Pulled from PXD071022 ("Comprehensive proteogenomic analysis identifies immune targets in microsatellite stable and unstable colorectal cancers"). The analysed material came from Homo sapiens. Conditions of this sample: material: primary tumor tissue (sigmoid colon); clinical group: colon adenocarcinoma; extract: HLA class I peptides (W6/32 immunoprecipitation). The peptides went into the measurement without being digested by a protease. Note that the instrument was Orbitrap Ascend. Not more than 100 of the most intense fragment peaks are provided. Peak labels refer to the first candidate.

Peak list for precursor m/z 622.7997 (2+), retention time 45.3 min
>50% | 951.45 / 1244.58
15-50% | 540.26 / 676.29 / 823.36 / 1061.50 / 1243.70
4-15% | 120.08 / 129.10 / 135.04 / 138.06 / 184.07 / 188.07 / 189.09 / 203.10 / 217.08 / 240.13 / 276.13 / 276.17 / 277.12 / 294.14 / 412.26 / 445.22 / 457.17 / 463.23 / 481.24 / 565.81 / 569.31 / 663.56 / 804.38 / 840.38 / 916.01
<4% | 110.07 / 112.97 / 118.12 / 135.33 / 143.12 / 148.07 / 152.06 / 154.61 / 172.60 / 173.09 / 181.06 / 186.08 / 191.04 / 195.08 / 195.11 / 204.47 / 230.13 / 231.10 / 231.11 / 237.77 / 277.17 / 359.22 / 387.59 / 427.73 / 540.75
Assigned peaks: 1244.58 parent | 951.45 b8 | 676.29 b6 | 1061.50 b9-18 | 823.36 b7 | 540.26 b9^2 | 277.12 y2-17 | 276.13 y2-18 | 120.08 F immonium | 294.14 y2 | 569.31 y4 | 148.07 y1-18
Possible peptides:
1. RESSTDFKQF (prob. 0.90)
Calculated monoisotopic mass: 1243.5833 Da | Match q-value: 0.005 | Protein's organism: Homo sapiens | Precursor neutral mass: 1243.585 Da